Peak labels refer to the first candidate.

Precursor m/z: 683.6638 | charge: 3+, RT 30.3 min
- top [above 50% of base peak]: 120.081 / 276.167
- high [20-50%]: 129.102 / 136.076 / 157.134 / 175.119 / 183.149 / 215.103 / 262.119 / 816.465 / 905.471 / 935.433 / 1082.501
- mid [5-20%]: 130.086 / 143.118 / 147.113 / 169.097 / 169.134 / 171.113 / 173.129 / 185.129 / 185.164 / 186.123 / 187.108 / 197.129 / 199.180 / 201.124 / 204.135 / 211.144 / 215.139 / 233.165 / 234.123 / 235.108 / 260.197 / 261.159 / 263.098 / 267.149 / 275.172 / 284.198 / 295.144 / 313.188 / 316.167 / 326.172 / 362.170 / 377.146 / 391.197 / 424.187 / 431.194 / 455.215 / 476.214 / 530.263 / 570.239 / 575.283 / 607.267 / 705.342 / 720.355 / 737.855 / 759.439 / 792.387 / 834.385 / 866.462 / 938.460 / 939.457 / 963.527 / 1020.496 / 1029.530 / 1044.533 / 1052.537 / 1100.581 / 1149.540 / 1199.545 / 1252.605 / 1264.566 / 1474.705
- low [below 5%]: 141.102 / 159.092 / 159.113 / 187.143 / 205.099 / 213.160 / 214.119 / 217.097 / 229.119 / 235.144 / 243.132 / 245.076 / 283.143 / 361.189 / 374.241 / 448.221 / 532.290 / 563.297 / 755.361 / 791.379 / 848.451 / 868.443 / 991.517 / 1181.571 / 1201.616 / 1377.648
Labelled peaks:
175.119,y1
276.167,y2
391.197,y3
607.267,y5
720.355,y6
848.451,y7
905.471,y8
1020.496,y9
1149.540,y10
1264.566,y11
1377.648,y12
1474.705,y13
737.855,y13++
215.103,b2
362.170,b3
476.214,b4
575.283,b5
187.108,a2
448.221,a4
326.172,PLD internal
361.189,FNV internal
377.146,DFN internal
455.215,PLDE internal
570.239,PLDEN(+0.98) internal
120.081,imm F
Peptide candidates:
1. VDFNVPLDEN(+0.98)GKITDDTR [confident]
Elemental formula: C87H137N23O34
Monoisotopic mass: 2047.9698 Da
Intensity explained: 38%
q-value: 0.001

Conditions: Protein cleavage by trypsin. How were the spectra acquired? On Q Exactive HF, using HCD.